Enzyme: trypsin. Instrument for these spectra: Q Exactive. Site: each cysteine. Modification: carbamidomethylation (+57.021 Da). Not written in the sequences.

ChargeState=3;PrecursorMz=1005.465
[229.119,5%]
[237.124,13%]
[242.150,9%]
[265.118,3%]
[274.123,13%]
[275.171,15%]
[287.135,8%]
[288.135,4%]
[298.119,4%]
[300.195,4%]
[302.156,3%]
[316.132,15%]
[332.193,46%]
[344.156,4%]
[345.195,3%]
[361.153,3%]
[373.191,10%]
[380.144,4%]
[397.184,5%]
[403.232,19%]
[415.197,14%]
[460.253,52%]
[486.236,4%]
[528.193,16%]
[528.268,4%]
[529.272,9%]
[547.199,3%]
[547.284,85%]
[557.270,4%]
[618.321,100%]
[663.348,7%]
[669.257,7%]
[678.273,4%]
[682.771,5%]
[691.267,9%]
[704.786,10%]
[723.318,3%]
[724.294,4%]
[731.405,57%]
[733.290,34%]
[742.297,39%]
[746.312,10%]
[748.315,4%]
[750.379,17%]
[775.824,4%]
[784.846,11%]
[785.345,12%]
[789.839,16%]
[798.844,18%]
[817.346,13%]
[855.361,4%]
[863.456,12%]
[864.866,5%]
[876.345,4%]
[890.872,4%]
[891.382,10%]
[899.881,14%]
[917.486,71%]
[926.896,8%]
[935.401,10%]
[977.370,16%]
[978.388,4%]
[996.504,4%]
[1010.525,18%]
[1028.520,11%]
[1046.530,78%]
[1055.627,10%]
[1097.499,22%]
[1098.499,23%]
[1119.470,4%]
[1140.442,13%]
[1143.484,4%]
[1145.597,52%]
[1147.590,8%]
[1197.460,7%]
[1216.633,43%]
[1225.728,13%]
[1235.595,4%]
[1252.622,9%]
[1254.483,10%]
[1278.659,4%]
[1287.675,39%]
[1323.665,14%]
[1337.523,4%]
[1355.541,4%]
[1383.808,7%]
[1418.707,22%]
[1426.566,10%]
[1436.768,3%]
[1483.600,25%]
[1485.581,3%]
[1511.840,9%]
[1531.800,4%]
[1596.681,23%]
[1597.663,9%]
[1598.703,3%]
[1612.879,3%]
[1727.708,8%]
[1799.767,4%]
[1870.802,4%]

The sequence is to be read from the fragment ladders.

Precursor m/z 1005.465 at 3+ works out to 3013.373 Da neutral mass.

y ions: C-terminus first, starting mass water plus a proton (19.018):
y? 275.171: +256.153 = a gap consistent with K + Q
y? 332.193: +57.022 = G
y? 403.232: +71.039 = A
y? 460.253: +57.021 = G
y? 547.284: +87.031 = S
y? 618.321: +71.037 = A
y? 731.405: +113.084 = L/I
y? 917.486: +186.081 = W
y? 1046.530: +129.044 = E
y? 1145.597: +99.067 = V
y? 1216.633: +71.036 = A
y? 1287.675: +71.042 = A
y? 1418.707: +131.032 = M
y? 1531.800: +113.093 = L/I
Gap between the last y ion and the whole peptide (MH+): 1482.58 = unidentified residues

Take a proton (1.007) as the start and read the b series from the N-terminus:
b2 265.118: +264.111 = a gap consistent with T + Y
b3 380.144: +115.026 = D
b? 746.312: +366.168 = unidentified residues
b? 817.346: +71.034 = A
b? 977.370: +160.024 = C(+57.02)
b? 1140.442: +163.072 = Y
b? 1197.460: +57.018 = G
b? 1254.483: +57.023 = G
b? 1355.541: +101.058 = T
b? 1426.566: +71.025 = A
b? 1483.600: +57.034 = G
b? 1596.681: +113.081 = L/I
b? 1727.708: +131.027 = M

So far the sequence reads [264.111]D[366.168]ACYGGTAGLMAAVEWLASGAG[256.153], with masses in place of the unread parts. L = Leu or Ile.

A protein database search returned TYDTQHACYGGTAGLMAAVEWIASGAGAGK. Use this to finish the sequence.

Gap 264.111 -> TY (264.111)
Gap 366.168 -> TQH (366.165)
Gap 256.153 -> AGK (256.154)
Total: 3013.370 Da calculated, 3013.373 Da from the precursor.

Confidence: 0.99
Annotated peaks: 275.171 y3 | 332.193 y4 | 403.232 y5 | 460.253 y6 | 547.284 y7 | 618.321 y8 | 731.405 y9 | 917.486 y10 | 1046.530 y11 | 1145.597 y12 | 1216.633 y13 | 1287.675 y14 | 1418.707 y15 | 1531.800 y16 | 265.118 b2 | 380.144 b3 | 746.312 b6 | 817.346 b7 | 977.370 b8 | 1140.442 b9 | 1197.460 b10 | 1254.483 b11 | 1355.541 b12 | 678.273 b12^2+ | 1426.566 b13 | 1483.600 b14 | 742.297 b14^2+ | 1596.681 b15 | 798.844 b15^2+ | 1727.708 b16 | 899.881 b17^2+ | 935.401 b18^2+ | 529.272 y7-H2O | 1028.520 y11-H2O | 1337.523 b12-H2O | 669.257 b12-H2O^2+ | 704.786 b13-H2O^2+ | 733.290 b14-H2O^2+ | 789.839 b15-H2O^2+ | 855.361 b16-H2O^2+ | 890.872 b17-H2O^2+ | 891.382 b17-NH3^2+ | 926.896 b18-NH3^2+ | 237.124 a2 | 229.119 int(VE) | 242.150 int(AGL) | 274.123 int(MAA) | 287.135 int(GGTA) | 288.135 int(EW-CO) | 298.119 int(EW-H2O) | 302.156 int(GLM) | 316.132 int(EW) | 373.191 int(AGLM) | 397.184 int(VEW-H2O) | 415.197 int(VEW) | 486.236 int(AVEW)